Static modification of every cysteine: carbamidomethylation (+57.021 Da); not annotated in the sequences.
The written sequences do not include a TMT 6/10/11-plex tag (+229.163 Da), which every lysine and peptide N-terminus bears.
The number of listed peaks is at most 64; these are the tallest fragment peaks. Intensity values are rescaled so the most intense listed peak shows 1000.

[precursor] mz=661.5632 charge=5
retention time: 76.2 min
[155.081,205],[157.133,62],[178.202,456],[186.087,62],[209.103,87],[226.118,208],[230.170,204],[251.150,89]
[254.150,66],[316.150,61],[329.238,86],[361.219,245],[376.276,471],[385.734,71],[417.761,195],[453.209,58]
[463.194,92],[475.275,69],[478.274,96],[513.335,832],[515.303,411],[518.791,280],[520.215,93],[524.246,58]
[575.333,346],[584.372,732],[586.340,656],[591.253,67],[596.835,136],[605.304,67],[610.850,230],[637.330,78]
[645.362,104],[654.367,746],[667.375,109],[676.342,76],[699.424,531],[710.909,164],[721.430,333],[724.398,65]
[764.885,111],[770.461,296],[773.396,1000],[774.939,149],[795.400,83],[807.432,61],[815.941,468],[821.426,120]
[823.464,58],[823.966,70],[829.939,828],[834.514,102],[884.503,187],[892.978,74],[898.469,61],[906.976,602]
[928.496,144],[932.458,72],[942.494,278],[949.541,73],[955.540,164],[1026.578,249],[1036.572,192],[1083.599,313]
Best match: VADALANAAGHLD[Dehydrated]DLPGALSALSDLHAHK
Probability: 45%
Other candidates: VADALANAAGHLDD[Dehydrated]LPGALSALSDLHAHK, 45%
These differ only in where the modification sits.
Measured neutral mass: 3302.780 Da
What each peak is, taking the likeliest candidate: PG internal at 155.081 | AN internal at 186.087 | HA internal at 209.103 | PGA internal at 226.118 | tag ion at 230.170 | HL internal at 251.150 | LSD internal at 316.150 | b1 at 329.238 | y4++ at 361.219 | y1 at 376.276 | y5++ at 417.761 | SDLH internal at 453.209 | HLD[Dehydrated]D internal at 463.194 | y6++ at 475.275 | y2 at 513.335 | b3 at 515.303 | y7++ at 518.791 | y8++ at 575.333 | y3 at 584.372 | b4 at 586.340 | y9++ at 610.850 | y10-H2O++ at 645.362 | y10++ at 654.367 | b12++ at 667.375 | b5 at 699.424 | y11++ at 710.909 | y4 at 721.430 | b14-NH3++ at 764.885 | b6 at 770.461 | b14++ at 773.396 | y13++ at 774.939 | y22+++ at 807.432 | b15-NH3++ at 821.426 | y14++ at 823.464 | y14++ M+1 at 823.966 | b15++ at 829.939 | y5 at 834.514 | b7 at 884.503 | b17-NH3++ at 898.469 | b17++ at 906.976 | b18++ at 942.494 | y6 at 949.541 | b8 at 955.540 | b9 at 1026.578 | y7 at 1036.572 | b10 at 1083.599

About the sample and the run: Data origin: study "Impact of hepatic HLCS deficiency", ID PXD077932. The sample was prepared from Mus musculus. Experimental condition: run type: fraction series; material: liver; genotype: Hlcs floxed; time: 24 h fasted; tmt mix: eGFP-injected control and iCre-injected Hlcs liver knockout; fraction: 11. The digesting enzyme was trypsin. Fragmentation by HCD; spectra measured on Orbitrap Fusion Lumos.